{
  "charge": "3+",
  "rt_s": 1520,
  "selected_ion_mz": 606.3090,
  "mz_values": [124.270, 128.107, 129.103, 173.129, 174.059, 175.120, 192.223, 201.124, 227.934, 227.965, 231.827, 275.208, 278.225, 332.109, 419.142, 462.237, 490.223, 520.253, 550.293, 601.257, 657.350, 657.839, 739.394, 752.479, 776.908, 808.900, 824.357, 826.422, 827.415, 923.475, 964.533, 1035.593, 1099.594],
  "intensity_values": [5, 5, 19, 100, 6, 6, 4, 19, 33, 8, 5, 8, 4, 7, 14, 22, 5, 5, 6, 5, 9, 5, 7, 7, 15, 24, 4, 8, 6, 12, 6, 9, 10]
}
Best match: TVSSEDVAEM[Oxidation]HNILKK
Assignment confidence: very likely
Other contenders: nothing close
PTMs: oxidation on M10 | Chemical formula: C76H129N21O28S | Theoretical neutral mass: 1815.9037 Da | Precursor mass error: +0.8 ppm | Share of listed intensity explained: 59% | Backbone bonds with an ion: 5 of 15
Ion assignments: 129.103 = y1-H2O; 173.129 = a2; 201.124 = b2; 275.208 = y2; 332.109 = internal SED; 419.142 = internal SSED; 657.350 = y11 2+; 752.479 = y6; 776.908 = y14-CH4SO 2+; 808.900 = y14 2+; 1035.593 = y9-CH4SO; 1099.594 = y9

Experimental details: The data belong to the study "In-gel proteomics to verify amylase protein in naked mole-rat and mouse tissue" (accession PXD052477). Species listed for the study: Mus musculus and Heterocephalus glaber. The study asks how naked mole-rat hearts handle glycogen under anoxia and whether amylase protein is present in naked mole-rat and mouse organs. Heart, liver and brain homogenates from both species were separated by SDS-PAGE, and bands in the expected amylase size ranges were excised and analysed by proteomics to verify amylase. Tissue homogenized in RIPA, SDS-PAGE, gel bands (22-65 kDa) excised, reduced, alkylated, trypsin digested, StageTip cleanup; nanoLC C18 on Orbitrap Exploris 480 with FAIMS (-40/-60 V), DDA top 12. The sample: extract: in-gel tryptic digest. The digest was prepared with trypsin. The instrument in this experiment was Orbitrap Exploris 480; ions were fragmented by HCD.